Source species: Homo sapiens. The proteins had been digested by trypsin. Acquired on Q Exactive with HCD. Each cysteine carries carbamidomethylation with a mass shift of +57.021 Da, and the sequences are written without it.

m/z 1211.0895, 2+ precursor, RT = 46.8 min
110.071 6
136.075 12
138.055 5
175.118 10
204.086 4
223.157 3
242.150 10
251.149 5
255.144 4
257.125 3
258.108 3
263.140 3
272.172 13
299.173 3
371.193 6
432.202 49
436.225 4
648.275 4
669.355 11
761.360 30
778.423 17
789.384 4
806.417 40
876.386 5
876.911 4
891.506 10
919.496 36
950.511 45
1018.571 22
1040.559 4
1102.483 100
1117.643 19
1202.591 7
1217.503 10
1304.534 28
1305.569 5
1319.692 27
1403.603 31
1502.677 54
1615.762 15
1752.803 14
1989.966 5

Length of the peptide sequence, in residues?
The peptide has 21 residues.

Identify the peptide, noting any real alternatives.
LQELNAHIVVSDPEDITDCPR
Match probability: 0.99

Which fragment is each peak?
m/z 110.071: Imm-H
m/z 175.118: y1+
m/z 223.157: internal HI-CO
m/z 242.150: b2+
m/z 251.149: internal HI
m/z 255.144: y2-NH3+
m/z 258.108: internal QE
m/z 272.172: y2+
m/z 299.173: internal LNA
m/z 371.193: b3+
m/z 432.202: y3+
m/z 648.275: y5+
m/z 669.355: b6+
m/z 761.360: y6+
m/z 778.423: a7+
m/z 789.384: b7-NH3+
m/z 806.417: b7+
m/z 876.386: y7+
m/z 876.911: y15++
m/z 891.506: a8+
m/z 919.496: b8+
m/z 1018.571: b9+
m/z 1102.483: y9+
m/z 1117.643: b10+
m/z 1217.503: y10+
m/z 1304.534: y11+
m/z 1319.692: b12+
m/z 1403.603: y12+
m/z 1502.677: y13+
m/z 1615.762: y14+
m/z 1752.803: y15+
m/z 1989.966: b18+

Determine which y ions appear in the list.
y1, y2, y3, y5, y6, y7, y9, y10, y11, y12, y13, y14 and y15.

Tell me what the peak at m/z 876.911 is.
The peak at m/z 876.911 is assigned to y15++, which represents the last 15 residues (HIVVSDPEDITDCPR), charge 2+.